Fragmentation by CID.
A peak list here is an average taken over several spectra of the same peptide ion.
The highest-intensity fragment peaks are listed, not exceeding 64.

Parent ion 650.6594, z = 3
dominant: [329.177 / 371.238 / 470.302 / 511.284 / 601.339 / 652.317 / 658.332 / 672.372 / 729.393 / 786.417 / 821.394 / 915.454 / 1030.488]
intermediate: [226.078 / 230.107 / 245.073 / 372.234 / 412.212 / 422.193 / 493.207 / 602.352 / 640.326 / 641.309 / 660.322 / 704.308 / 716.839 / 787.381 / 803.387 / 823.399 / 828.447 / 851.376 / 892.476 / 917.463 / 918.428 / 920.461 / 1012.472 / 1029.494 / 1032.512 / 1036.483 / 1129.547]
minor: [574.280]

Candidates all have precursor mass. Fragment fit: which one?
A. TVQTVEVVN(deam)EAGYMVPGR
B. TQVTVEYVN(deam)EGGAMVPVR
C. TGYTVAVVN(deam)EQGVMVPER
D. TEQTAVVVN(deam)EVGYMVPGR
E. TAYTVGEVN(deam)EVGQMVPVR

B
Number of matched b and y ions: 2 for A, 14 for B, 1 for C, 2 for D and 7 for E.

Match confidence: secure
Fragment ions: 371.238 y(3) +PVR, 470.302 y(4) +V, 601.339 y(5) +M, 672.372 y(6) +A, 729.393 y(7) +G, 786.417 y(8) +G, 915.454 y(9) +E, 1030.488 y(10) +N(deam), 1129.547 y(11) +V, 574.280 y(16)+++, 230.107 b(2) +TQ, 329.177 b(3) +V, 658.332 b(6) +TVE, 821.394 b(7) +Y, 920.461 b(8) +V, 1012.472 y(10)-H2O, 412.212 b(4)-H2O, 511.284 b(5)-H2O, 640.326 b(6)-H2O, 641.309 b(6)-NH3, 803.387 b(7)-H2O, 892.476 a(8), 245.073 int N(deam)E, 602.352 y(5) M+1